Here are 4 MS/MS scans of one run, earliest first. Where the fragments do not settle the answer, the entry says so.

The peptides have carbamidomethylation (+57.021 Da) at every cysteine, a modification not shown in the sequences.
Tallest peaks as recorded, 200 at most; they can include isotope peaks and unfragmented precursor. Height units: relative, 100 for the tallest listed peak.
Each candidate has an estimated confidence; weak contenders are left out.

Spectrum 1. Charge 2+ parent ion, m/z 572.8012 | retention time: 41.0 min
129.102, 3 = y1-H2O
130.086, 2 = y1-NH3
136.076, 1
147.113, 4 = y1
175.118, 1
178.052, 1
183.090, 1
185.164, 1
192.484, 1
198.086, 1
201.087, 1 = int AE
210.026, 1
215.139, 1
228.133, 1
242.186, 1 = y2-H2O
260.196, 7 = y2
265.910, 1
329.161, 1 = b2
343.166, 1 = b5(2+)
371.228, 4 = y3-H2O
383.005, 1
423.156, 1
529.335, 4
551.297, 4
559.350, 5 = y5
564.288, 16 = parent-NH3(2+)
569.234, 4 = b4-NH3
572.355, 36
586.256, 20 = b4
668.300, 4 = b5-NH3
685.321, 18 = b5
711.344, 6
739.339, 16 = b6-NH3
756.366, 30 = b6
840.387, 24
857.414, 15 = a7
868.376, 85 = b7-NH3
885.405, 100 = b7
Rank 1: [+43.0058]-REQEVAELK - 85% / something else - 15%
Matched intensity: 80%
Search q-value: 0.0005
Organism: Homo sapiens
Neutral mass: 1143.588 Da
Residues whose order the peaks leave open: R1-E2, Q3-E4

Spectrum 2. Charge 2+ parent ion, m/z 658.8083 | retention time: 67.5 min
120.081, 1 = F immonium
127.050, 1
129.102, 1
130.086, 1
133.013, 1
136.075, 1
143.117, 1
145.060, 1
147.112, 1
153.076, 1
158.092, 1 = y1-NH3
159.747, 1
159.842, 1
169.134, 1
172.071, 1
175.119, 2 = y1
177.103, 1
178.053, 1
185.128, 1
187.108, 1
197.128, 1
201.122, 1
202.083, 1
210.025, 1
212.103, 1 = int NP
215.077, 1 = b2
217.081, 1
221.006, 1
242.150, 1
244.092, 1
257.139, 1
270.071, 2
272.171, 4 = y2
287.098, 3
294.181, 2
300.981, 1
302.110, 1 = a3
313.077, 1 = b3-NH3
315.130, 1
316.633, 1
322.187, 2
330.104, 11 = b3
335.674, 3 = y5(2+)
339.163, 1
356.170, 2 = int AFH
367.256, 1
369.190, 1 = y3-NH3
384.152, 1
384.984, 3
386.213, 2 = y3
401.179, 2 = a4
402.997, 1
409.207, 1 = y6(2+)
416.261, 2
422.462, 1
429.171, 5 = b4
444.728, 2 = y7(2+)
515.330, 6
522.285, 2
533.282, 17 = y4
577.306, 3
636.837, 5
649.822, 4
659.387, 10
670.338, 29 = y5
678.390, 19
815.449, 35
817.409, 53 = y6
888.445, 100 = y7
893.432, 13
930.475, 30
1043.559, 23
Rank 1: [+43.0058]-GNDVAFHFNPR - 70% / something else - 30%
Neutral mass: 1315.602 Da

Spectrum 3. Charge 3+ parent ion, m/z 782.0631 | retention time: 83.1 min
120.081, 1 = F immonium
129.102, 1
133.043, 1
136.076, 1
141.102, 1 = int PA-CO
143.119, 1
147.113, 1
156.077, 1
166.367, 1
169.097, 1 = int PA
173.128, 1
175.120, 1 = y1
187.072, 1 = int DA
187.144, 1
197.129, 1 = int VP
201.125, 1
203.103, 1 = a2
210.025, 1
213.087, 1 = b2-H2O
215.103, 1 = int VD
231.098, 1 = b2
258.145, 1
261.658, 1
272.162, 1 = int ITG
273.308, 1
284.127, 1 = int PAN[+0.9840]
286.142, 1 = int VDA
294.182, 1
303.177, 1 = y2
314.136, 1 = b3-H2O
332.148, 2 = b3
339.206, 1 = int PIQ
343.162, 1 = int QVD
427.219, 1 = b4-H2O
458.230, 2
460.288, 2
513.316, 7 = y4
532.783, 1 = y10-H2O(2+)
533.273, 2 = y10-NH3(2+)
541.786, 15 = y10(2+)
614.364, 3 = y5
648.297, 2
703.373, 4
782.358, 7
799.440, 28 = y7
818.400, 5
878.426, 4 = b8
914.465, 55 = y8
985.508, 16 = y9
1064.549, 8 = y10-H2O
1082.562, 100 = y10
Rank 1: TETITGFQVDAVPAN[+0.9840]GQTPIQR - 90%
Matched intensity: 91%
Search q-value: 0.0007
Organism: Homo sapiens
Neutral mass: 2343.167 Da
Residues whose order the peaks leave open: T1-E2, I4-Q8, V9-V12, G16-Q17, P19-I20

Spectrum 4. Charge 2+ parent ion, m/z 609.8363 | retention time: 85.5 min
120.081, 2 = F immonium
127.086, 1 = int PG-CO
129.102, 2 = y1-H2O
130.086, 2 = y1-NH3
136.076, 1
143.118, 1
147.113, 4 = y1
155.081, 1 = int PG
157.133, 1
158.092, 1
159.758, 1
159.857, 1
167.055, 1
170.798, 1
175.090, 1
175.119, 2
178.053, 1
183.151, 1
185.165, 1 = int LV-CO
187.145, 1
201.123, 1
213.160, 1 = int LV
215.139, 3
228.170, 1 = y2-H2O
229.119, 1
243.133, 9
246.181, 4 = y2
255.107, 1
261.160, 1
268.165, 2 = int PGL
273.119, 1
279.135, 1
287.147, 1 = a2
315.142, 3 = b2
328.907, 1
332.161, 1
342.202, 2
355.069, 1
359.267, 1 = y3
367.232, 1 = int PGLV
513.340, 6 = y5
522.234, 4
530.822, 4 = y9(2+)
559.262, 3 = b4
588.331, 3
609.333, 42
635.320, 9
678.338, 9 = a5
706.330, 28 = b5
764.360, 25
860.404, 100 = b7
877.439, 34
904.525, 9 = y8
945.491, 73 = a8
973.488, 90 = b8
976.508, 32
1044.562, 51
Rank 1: [+43.0058]-DRPFFPGLVK - 80% / something else - 20%
Neutral mass: 1217.658 Da

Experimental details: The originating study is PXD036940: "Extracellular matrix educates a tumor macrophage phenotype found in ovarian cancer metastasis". Origin (species): Homo sapiens. The sample: clinical group: ovarian cancer metastasis; extract: ECM enrichment, urea solubilization, trypsin digest. Protease: trypsin. Acquired on Q Exactive.